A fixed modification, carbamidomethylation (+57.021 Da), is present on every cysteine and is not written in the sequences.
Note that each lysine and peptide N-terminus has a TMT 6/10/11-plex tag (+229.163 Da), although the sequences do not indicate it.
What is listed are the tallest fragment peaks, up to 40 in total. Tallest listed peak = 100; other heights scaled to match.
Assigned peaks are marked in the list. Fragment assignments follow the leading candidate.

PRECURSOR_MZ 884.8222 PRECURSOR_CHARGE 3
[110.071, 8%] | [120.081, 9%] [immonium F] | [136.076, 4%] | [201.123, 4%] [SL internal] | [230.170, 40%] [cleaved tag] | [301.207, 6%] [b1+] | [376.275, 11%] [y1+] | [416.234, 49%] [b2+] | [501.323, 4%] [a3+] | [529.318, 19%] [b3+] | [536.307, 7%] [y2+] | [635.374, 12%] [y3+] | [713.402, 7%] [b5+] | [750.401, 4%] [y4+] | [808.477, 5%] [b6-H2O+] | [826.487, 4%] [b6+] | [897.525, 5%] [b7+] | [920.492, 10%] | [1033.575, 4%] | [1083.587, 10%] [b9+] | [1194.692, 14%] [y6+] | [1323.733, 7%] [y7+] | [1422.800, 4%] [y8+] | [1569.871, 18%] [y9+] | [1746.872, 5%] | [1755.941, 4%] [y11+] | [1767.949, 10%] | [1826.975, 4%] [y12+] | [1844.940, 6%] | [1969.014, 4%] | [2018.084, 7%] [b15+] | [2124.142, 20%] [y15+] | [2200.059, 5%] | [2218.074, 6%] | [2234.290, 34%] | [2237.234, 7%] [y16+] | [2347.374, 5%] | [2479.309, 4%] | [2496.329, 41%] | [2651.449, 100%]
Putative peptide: ADLPSLAADFVESKDVCK - very strong, 99%
Modifications: only the fixed ones
Elemental formula: C109[13C]12H197N24[15N]3O36S
Error: -0.0 ppm
Matched intensity: 53%
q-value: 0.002
Precursor neutral mass: 2651.445 Da
Peptide ends: one end was not made by the enzyme

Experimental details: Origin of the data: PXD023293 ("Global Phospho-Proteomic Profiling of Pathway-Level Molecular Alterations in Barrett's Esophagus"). The sample was obtained from Homo sapiens. Biopsies lysed in 8 M urea, homogenized, reduced/alkylated, trypsin digested, TMT-11plex labelled and pooled; offline reverse-phase fractionation (discovery cohort); TiO2 phosphopeptide enrichment; Easy nLC 1200 nanoflow LC on Q Exactive HF-X, HCD; MaxQuant search. Sample details: material: esophageal biopsy; multiplexed: Barrett's esophagus, paired adjacent normal and non-Barrett's control biopsies. The digesting enzyme was trypsin. Mass spectrometer: Q Exactive HF-X. Charge deconvolution was applied to those fragments whose charge was readable.